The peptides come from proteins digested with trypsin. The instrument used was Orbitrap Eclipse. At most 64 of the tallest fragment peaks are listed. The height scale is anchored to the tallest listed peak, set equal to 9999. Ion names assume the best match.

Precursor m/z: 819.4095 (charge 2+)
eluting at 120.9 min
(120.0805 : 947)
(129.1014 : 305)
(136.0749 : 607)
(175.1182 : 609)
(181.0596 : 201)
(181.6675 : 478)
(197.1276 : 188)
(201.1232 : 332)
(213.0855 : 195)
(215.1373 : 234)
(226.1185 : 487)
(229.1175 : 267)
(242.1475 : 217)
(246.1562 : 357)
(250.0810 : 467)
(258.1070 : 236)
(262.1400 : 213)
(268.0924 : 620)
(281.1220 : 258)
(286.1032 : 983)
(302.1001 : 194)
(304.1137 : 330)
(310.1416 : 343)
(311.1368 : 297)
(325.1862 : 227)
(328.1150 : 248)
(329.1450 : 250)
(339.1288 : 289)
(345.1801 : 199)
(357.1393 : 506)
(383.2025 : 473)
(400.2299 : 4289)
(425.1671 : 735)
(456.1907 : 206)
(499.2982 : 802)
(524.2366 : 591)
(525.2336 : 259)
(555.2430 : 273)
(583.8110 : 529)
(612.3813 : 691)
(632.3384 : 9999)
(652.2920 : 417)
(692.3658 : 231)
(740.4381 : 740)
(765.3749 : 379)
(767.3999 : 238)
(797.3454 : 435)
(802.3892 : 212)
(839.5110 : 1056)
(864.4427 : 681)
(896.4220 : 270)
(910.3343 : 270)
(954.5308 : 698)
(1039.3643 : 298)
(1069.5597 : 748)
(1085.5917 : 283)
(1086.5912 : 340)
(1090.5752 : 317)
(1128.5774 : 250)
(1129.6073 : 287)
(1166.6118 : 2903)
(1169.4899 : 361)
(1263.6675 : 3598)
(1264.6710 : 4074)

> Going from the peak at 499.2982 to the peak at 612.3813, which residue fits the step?
The two peaks differ by 113.0831; this matches leucine or isoleucine (L/I), residue mass 113.0841.

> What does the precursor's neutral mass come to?
Result 1636.804 Da; calc: (m/z − 1.00728) × 2.

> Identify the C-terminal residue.
That is arginine (R).

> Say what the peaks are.
y1	175.1182
y2	246.1562
y4	400.2299
y5	499.2982
y6	612.3813
y7	740.4381
y8	839.5110
y9	954.5308
y10	1069.5597
y11	1166.6118
y11++	583.8110
y12	1263.6675
y12++	632.3384
b3	304.1137
y4-NH3	383.2025
b3-H2O	286.1032
b4-H2O	357.1393
int. VP	197.1276
int. PD	213.0855
int. PGA	226.1185
int. QL	242.1475
int. PPD	310.1416
int. VPGA	325.1862
int. PDD	328.1150
int. PPDD	425.1671
int. PPDDV	524.2366
int. PDDVQ	555.2430
int. PPDDVQ	652.2920
y12 iso1	1264.6710

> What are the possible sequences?
ESSAPPDDVQLVPGAR
Confidence in the match: almost certain

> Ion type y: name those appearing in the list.
y1, y2, y4, y5, y6, y7, y8, y9, y10, y11 and y12.

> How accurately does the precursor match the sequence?
Referenced to the computed m/z of 819.4101, the error is -0.7 ppm.